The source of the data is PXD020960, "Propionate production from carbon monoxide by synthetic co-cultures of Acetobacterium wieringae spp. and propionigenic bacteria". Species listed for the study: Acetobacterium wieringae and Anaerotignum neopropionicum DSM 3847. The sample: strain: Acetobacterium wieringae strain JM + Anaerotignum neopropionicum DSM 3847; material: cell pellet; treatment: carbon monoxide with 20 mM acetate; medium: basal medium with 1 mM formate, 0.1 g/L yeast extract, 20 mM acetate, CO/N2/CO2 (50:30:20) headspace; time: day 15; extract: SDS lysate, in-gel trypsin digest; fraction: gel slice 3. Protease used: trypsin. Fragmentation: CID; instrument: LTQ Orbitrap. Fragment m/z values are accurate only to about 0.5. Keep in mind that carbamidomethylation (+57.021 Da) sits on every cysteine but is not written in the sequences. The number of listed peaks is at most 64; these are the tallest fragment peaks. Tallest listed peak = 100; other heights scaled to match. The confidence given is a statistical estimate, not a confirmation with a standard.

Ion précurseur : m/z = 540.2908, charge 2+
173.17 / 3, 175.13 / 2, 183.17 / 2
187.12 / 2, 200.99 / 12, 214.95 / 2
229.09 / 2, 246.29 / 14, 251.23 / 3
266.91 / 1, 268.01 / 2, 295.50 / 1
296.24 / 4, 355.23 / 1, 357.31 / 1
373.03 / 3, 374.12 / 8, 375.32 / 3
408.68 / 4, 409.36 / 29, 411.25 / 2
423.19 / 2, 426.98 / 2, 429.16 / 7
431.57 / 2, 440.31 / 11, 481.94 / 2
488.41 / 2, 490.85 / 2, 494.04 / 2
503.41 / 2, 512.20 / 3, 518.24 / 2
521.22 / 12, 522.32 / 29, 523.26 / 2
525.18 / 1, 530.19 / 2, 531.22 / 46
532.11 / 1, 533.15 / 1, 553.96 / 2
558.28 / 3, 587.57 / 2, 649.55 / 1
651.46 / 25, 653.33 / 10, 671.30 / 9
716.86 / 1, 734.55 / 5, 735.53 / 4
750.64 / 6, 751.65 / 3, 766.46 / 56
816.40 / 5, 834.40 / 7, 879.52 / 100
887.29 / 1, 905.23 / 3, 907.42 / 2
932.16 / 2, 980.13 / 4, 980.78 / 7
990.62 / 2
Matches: {"VTLDELYAR": "confident, 99%"}
Formula: C48H78N12O16
Precursor mass error: +1.1 ppm
Bonds covered: 6 of 8
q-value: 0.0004
Taxon: Anaerotignum neopropionicum
Peptide ends: one end was not made by the enzyme
Residues whose order the peaks leave open: V1-T2, A8-R9
Ions assigned: 173.17 a2 | 200.99 b2 | 246.29 y2 | 296.24 b3-H2O | 409.36 y3 | 429.16 b4 | 440.31 y7²⁺ | 522.32 y4 | 523.26 y4 13C | 531.22 precursor-H2O²⁺ | 558.28 b5 | 651.46 y5 | 653.33 b6-H2O | 671.30 b6 | 766.46 y6 | 816.40 b7-H2O | 834.40 b7 | 879.52 y7